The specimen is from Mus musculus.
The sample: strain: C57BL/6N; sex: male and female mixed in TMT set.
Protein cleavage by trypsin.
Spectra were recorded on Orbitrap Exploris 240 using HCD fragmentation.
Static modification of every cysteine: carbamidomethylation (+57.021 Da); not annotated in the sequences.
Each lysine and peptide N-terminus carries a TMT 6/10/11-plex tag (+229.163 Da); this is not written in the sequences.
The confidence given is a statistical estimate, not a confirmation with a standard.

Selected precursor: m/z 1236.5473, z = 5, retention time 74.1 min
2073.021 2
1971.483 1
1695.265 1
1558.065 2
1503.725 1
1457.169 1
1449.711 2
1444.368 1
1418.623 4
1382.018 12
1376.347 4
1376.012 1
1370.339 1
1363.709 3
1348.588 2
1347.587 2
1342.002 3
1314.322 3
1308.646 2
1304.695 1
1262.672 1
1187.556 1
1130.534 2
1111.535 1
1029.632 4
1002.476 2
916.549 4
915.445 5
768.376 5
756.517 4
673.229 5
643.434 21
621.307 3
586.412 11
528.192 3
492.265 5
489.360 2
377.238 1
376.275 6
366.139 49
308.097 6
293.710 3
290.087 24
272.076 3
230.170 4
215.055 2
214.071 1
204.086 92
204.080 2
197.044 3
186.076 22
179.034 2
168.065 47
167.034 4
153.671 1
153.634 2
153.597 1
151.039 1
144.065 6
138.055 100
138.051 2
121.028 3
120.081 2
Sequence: FDEFFSQGCAPGYEKN[Glycan:HexNAc4Hex5NeuGc2]STLCDLCIGPLK picked at isotope +1 (prob. 90%)
Precursor neutral mass: 6177.700 Da (M+1 peak)
Peak assignments: 376.275 -> y1+, 489.360 -> y2+, 586.412 -> y3+, 293.710 -> y3++, 643.434 -> y4+, 756.517 -> y5+, 916.549 -> y6+, 1029.632 -> y7+, 1304.695 -> y9+, 377.238 -> b1+, 492.265 -> b2+, 621.307 -> b3+, 768.376 -> b4+, 915.445 -> b5+, 1002.476 -> b6+, 1130.534 -> b7+, 1187.556 -> b8+, 1347.587 -> b9+, 1418.623 -> b10+, 1111.535 -> b15++, 138.055 -> ox HexNAc fragment, 144.065 -> ox HexNAc fragment, 168.065 -> ox HexNAc-2H2O, 186.076 -> ox HexNAc-H2O, 204.086 -> ox HexNAc, 290.087 -> ox NeuGc-H2O, 308.097 -> ox NeuGc, 366.139 -> ox HexHexNAc, 528.192 -> ox Hex2HexNAc, 1314.322 -> Y0+++, 1382.018 -> Y1+++, 1449.711 -> Y2+++, 1503.725 -> Y3+++, 120.081 -> F immonium, 230.170 -> whole tag, 1348.588 -> b9+ M+1